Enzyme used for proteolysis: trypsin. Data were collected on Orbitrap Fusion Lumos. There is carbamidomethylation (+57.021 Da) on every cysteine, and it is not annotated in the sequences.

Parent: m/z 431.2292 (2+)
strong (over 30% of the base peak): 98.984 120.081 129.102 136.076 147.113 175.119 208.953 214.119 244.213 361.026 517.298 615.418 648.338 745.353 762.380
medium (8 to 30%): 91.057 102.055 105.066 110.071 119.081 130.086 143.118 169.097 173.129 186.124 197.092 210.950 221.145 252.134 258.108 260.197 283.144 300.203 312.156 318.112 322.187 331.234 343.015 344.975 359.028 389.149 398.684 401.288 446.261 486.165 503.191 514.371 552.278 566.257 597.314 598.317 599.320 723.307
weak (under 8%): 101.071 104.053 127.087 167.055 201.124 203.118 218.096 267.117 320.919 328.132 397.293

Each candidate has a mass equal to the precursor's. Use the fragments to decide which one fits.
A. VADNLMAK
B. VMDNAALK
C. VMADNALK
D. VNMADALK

Chosen: D (VNMADALK). The b and y ion matches total 2 for A, 4 for B, 4 for C and 8 for D.

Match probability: 99%
Fragment matches: 147.113 = y1 | 260.197 = y2 | 331.234 = y3 | 446.261 = y4 | 517.298 = y5 | 648.338 = y6 | 762.380 = y7 | 214.119 = b2 | 129.102 = y1-H2O | 130.086 = y1-NH3 | 745.353 = y7-NH3 | 197.092 = b2-NH3 | 328.132 = b3-NH3 | 186.124 = a2 | 258.108 = int. ADA | 318.112 = int. MAD | 389.149 = int. MADA | 104.053 = imm M